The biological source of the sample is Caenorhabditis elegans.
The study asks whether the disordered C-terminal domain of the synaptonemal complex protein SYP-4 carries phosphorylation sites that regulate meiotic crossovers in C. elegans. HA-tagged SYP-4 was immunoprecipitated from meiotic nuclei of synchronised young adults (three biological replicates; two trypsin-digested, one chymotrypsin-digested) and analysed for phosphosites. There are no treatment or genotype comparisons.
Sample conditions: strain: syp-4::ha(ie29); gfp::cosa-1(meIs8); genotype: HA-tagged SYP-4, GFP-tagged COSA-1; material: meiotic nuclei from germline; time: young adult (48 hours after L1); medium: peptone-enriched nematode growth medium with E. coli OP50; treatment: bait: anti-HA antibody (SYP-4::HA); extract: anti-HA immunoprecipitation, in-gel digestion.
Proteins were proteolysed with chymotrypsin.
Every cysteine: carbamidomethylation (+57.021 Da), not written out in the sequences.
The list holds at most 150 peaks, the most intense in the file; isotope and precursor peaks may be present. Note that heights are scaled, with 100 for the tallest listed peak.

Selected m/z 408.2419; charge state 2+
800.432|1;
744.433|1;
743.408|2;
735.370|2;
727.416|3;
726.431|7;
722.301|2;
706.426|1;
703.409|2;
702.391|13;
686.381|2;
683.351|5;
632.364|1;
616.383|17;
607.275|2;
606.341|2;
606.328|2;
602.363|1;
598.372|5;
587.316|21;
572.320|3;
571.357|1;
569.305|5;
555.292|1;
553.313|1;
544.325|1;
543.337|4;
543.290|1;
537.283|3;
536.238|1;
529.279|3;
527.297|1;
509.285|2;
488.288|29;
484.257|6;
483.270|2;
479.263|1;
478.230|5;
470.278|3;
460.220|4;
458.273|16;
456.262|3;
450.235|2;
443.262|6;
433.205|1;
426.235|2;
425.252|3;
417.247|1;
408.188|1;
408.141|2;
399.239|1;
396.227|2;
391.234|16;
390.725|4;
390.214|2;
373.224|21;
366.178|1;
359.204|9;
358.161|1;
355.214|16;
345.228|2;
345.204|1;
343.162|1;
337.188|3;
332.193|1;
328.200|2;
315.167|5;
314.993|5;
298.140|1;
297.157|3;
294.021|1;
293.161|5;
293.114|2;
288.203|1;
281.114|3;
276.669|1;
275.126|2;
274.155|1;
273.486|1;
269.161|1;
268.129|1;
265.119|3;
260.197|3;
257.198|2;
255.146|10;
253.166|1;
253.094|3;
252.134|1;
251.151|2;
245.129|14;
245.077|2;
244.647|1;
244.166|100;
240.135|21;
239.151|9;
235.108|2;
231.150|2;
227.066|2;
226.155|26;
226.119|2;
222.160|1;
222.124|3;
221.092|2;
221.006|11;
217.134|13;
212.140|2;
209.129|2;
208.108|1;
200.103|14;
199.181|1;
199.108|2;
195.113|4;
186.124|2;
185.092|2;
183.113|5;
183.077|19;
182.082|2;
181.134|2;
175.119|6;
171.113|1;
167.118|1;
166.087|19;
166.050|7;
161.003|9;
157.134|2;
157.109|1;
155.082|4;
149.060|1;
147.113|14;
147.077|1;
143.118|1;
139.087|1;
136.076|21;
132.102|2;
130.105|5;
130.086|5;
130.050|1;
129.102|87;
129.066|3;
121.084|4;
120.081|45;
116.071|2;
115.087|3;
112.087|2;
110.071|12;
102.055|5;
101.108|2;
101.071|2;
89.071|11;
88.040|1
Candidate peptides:
- AQKPFPK [0.99]
Modifications: none; Matched intensity: 47%; Backbone bonds with an ion: 5 of 6; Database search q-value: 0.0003
Peak labels: {"101.071": "immonium Q", "101.108": "immonium K", "120.081": "immonium F", "121.084": "immonium F iso1", "129.102": "y1-H2O", "130.086": "y1-NH3", "130.105": "y1-H2O iso1", "147.113": "y1", "183.077": "b2-NH3", "200.103": "b2", "226.155": "y2-H2O", "244.166": "y2", "244.647": "y4(2+)", "328.200": "b3", "373.224": "y3-H2O", "391.234": "y3", "399.239": "p-H2O(2+)", "425.252": "b4", "470.278": "y4-H2O", "488.288": "y4", "544.325": "a5", "555.292": "b5-NH3", "572.320": "b5", "616.383": "y5", "727.416": "y6-NH3"}